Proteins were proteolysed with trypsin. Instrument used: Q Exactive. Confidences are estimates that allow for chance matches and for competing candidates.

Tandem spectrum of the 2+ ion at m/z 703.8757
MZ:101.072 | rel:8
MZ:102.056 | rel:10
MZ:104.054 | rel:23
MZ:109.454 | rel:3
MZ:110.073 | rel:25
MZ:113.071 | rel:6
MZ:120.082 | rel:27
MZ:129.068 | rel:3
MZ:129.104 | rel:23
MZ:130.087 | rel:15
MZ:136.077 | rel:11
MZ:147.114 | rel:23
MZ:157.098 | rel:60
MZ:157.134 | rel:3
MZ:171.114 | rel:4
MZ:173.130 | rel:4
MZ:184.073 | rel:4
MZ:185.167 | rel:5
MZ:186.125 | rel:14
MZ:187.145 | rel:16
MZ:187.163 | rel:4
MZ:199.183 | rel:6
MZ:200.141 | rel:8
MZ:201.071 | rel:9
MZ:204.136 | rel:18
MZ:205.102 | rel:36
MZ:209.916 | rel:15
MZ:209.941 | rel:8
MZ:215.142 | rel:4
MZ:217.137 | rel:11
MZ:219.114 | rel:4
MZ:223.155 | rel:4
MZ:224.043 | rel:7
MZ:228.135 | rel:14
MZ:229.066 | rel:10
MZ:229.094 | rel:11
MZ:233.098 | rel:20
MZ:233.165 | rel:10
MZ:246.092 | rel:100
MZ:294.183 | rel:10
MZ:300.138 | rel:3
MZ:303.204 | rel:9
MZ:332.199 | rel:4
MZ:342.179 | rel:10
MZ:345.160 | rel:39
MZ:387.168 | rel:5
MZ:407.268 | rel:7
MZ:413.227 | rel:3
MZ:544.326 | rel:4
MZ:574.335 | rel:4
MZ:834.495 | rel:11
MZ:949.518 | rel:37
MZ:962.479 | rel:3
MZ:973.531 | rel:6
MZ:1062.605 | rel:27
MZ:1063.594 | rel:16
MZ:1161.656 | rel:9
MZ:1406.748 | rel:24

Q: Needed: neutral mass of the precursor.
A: By the relation M = (m/z − 1.00728) × 2, M is 1405.737 Da.

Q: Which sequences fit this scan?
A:
1. MNVIDFLRDVGK (0.99)

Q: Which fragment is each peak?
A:
m/z 246.09: b2
m/z 157.10: internal VG
m/z 345.16: b3
m/z 949.52: y8
m/z 1062.61: y9
m/z 120.08: imm(F)
m/z 1406.75: p
m/z 104.05: imm(M)
m/z 147.11: y1
m/z 129.10: y1-H2O
m/z 204.14: y2
m/z 130.09: y1-NH3
m/z 186.13: y2-H2O
m/z 834.50: y7
m/z 229.07: b2-NH3
m/z 303.20: y3
m/z 574.34: y5